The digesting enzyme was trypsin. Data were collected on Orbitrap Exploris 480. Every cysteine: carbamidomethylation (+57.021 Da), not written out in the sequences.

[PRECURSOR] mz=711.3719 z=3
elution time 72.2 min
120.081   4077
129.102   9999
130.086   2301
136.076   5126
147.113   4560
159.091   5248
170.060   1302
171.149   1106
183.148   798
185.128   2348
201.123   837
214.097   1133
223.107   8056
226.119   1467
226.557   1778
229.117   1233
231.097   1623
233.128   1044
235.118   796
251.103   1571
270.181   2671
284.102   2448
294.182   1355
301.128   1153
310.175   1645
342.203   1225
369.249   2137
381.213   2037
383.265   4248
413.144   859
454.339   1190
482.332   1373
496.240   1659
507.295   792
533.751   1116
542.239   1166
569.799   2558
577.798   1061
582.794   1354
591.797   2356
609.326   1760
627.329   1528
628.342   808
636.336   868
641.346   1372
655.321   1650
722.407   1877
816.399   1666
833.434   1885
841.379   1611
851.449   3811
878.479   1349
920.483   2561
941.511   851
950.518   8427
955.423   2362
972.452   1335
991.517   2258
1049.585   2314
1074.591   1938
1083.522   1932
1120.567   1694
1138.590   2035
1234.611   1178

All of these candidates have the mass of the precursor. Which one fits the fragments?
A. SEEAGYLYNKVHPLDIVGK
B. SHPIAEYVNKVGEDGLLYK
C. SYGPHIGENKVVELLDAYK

Answer C: SYGPHIGENKVVELLDAYK. The b and y ion matches total 1 for A, 2 for B and 17 for C.

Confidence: secure, 99%
Peak annotations:
y1-H2O+	129.102
y1-NH3+	130.086
Imm-Y	136.076
y1+	147.113
internal VE-CO	201.123
a2+	223.107
internal VE	229.117
internal PH	235.118
b2+	251.103
y2+	310.175
internal VEL	342.203
y3+	381.213
y4+	496.240
b10-NH3++	533.751
b5+	542.239
b11-H2O++	582.794
b11++	591.797
y5+	609.326
a6+	627.329
b6+	655.321
y6+	722.407
y7-H2O+	833.434
b8+	841.379
y7+	851.449
y17++	941.511
y8+	950.518
b9+	955.423
y9+	1049.585
b10+	1083.522